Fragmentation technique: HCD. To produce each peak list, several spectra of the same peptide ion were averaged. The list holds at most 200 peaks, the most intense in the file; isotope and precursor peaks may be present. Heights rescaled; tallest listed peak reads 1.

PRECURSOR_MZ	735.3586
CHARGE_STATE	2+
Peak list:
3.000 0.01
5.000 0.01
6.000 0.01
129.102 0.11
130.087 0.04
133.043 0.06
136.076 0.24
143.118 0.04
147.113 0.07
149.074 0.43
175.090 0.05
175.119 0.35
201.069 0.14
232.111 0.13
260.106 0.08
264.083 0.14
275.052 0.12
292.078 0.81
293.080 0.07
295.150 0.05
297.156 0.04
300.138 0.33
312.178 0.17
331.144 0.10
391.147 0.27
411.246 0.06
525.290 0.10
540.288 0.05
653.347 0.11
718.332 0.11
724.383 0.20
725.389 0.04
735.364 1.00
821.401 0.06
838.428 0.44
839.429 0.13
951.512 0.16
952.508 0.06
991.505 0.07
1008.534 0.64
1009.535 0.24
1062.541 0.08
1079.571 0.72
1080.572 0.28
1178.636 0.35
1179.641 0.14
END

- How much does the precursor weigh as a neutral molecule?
  Take the m/z, subtract 1.00728, multiply what remains by 2, and you get 1468.703 Da.

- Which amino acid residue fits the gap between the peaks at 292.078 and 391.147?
  Taking the difference yields 99.069, in agreement with valine (V), residue mass 99.068.

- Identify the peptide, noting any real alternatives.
  MC[+57.0215]VAGLNAQNVHR 99%

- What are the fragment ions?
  [(133.043, "Imm-C(cam)"), (175.119, "y1"), (232.111, "internal C[+57.0215]V-CO"), (260.106, "internal C[+57.0215]V"), (264.083, "a2"), (292.078, "b2"), (293.080, "b2 isotope"), (295.150, "y2-NH3"), (312.178, "y2"), (331.144, "internal C[+57.0215]VA"), (391.147, "b3"), (411.246, "y3"), (525.290, "y4"), (540.288, "y10++"), (653.347, "y5"), (724.383, "y6"), (725.389, "y6 isotope"), (735.364, "precursor++"), (821.401, "y7-NH3"), (838.428, "y7"), (839.429, "y7 isotope"), (951.512, "y8"), (952.508, "y8 isotope"), (991.505, "y9-NH3"), (1008.534, "y9"), (1009.535, "y9 isotope"), (1062.541, "y10-NH3"), (1079.571, "y10"), (1080.572, "y10 isotope"), (1178.636, "y11"), (1179.641, "y11 isotope")]

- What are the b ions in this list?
  b2 and b3.